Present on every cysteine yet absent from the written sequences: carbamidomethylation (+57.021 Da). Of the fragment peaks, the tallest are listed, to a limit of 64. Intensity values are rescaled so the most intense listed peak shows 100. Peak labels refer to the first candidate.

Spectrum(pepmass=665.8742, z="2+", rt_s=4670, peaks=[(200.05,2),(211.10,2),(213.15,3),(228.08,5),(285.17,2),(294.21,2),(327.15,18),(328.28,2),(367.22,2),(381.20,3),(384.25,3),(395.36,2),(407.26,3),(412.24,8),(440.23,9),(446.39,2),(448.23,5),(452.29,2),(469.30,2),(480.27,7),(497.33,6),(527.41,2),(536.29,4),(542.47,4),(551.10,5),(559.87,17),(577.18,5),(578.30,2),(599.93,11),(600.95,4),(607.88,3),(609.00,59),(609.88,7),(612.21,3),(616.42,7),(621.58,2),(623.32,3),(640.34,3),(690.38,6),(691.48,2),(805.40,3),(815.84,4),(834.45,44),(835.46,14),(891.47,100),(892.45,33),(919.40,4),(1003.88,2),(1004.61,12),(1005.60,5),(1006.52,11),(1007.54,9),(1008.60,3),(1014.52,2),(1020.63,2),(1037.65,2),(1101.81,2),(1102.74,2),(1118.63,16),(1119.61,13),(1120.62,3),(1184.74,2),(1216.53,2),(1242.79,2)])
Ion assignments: 213.15 b(2) | 294.21 y(2) | 327.15 b(3) | 407.26 y(3) | 412.24 a(4) | 440.23 b(4) | 446.39 y(8)++ | 469.30 a(5) | 480.27 b(5)-NH3 | 497.33 b(5) | 536.29 y(4) | 559.87 y(10)++ | 616.42 y(11)++ | 623.32 y(5) | 690.38 b(7)-H2O | 834.45 y(7) | 835.46 y(7) iso1 | 891.47 y(8) | 892.45 y(8) iso1 | 1004.61 y(9) | 1005.60 y(9) iso1 | 1037.65 b(10) | 1118.63 y(10) | 1119.61 y(10) iso1 | 1184.74 b(11)
Peptide candidates:
* VLNLGPNSEIFK (0.99)
Theoretical neutral mass: 1329.7293 Da
Mass error: +3.5 ppm
Matched intensity: 64%
From protein: Uncharacterized protein (mhp539, Q600B7)
Taxon: Mesomycoplasma hyopneumoniae
Precursor neutral mass: 1329.734 Da
Residues whose order the peaks leave open: P6-N7

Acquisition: The study covers Mesomycoplasma hyopneumoniae 232 and Mycoplasma feriruminatoris. Sample conditions: strain: 232; material: cells; medium: Hayflick medium without glucose with 0.5% sodium pyruvate; time: 48 h growth. Digestion of the proteins employed trypsin. Instrument: LTQ Orbitrap Velos (fragmentation by CID). Fragment masses are of low resolution, good to about 0.5 m/z.